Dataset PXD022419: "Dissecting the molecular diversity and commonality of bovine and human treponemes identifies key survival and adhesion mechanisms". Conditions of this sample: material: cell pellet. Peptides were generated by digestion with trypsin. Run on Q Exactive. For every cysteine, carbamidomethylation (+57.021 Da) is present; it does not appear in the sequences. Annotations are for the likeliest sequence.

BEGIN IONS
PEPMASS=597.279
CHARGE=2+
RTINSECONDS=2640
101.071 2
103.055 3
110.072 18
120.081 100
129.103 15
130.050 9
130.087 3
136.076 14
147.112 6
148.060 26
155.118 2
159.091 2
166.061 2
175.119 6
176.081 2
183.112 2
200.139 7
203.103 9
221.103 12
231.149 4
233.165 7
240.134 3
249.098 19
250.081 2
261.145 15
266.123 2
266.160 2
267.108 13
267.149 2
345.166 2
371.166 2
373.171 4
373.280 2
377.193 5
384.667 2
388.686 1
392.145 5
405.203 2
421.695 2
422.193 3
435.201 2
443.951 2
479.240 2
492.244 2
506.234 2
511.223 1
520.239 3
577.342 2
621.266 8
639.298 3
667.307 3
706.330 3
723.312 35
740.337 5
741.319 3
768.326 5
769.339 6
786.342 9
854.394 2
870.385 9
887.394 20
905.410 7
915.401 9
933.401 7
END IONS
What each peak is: Imm-F 120.081, y1 148.060, b2-H2O 249.098, Imm-H 110.072, y2 261.145, b2 267.108, y1-H2O 130.050, b7-H2O 915.401, b6 786.342, b5-H2O 621.266, a7 905.410, b7 933.401, b3-H2O 377.193, b6-H2O 768.326, int. EDF 392.145, int. KED 373.171, int. KEDF 520.239, b6-H2O^2+ 384.667, int. HK 266.160, b4-H2O 506.234
Rank 1: EHKEDFFIE
ID confidence: 99%
Other contenders: nothing close
Explained intensity: 55% | Protein: Lipoprotein (FUT82_07175, A0A0B7GTN9) | Location: 309-317 | Measured neutral mass: 1192.543 Da | Order not shown by the fragments: E1-H2, K3-F6